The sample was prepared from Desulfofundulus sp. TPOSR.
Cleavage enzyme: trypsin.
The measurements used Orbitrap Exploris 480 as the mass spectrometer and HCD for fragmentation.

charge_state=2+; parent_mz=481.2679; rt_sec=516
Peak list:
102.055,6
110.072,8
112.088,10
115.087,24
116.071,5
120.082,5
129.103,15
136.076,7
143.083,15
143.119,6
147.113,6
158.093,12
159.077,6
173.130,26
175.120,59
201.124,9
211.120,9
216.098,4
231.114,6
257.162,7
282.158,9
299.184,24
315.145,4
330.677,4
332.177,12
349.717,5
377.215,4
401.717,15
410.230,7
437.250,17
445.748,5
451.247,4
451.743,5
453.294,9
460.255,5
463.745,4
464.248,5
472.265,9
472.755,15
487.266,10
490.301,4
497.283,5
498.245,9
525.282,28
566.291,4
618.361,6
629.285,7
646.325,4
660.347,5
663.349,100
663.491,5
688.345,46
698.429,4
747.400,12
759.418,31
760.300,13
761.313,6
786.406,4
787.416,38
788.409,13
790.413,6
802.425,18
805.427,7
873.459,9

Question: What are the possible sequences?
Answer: AARPEYVR 99%

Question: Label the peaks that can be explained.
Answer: 663.349 y5, 175.120 y1, 688.345 b6, 787.416 b7, 759.418 a7, 525.282 b5, 115.087 a2, 299.184 b3, 802.425 y6-NH3, 437.250 y3, 472.755 precursor-NH3++, 143.083 b2, 401.717 y6-NH3++, 158.093 y1-NH3, 332.177 y5++, 112.088 immonium R-NH3, 472.265 precursor-H2O++, 873.459 y7-NH3, 282.158 b3-NH3, 136.076 immonium Y, 257.162 y2-NH3, 410.230 y6++, 102.055 immonium E, 660.347 a6, 497.283 a5, 445.748 y7++, 646.325 y5-NH3, 566.291 y4

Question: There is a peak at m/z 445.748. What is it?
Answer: At m/z 445.748 the ion is y7++, which denotes the last 7 residues (ARPEYVR), charge 2+.